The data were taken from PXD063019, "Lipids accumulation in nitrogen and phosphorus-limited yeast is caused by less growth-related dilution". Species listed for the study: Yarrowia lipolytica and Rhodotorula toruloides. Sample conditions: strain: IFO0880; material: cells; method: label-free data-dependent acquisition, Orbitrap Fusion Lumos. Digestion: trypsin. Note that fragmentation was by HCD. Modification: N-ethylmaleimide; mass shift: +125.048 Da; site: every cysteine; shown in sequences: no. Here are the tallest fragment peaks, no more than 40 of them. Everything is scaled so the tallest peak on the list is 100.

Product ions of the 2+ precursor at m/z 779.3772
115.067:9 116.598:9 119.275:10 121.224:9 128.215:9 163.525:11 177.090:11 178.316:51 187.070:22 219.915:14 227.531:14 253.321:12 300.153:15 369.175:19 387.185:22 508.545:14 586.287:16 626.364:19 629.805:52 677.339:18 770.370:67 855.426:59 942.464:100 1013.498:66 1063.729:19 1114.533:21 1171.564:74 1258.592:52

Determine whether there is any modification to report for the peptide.
Modifications to report: none.

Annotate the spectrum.
626.364 → y6
855.426 → y9 +GGD
942.464 → y10 +S
1013.498 → y11 +A
1114.533 → y12 +T
1171.564 → y13 +G
586.287 → y13²⁺
1258.592 → y14 +S
629.805 → y14²⁺
187.070 → b2 +GE
300.153 → b3 +I
387.185 → b4 +S
677.339 → y15-H2O²⁺
369.175 → b4-H2O
770.370 → precursor-H2O²⁺

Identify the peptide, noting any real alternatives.
GEISGTASGGDSAHALK
Conf.: almost certain, 99%